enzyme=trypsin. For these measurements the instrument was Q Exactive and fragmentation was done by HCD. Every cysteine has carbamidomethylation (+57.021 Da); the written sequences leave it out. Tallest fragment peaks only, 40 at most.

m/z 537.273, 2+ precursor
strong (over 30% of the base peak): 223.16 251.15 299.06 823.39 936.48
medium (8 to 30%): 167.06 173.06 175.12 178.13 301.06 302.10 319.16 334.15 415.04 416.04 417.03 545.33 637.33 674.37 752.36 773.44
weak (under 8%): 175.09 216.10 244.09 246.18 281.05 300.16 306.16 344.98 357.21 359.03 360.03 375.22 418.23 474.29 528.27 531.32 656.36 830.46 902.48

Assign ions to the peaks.
175.12,y1 +R
637.33,y5
752.36,y6 +D
823.39,y7 +A
936.48,y8 +I
251.15,b2 +HI
223.16,a2
528.27,parent-18^2+
300.16,internal-IAD

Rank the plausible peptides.
HIADYLGER
Posterior probability: 99%
Likely co-fragmented peptide: NEDALLVDGK, charge 2, m/z 537.27; its peaks: b2 244.09, y3 319.16, y4 418.23, y5 531.32, y8 830.46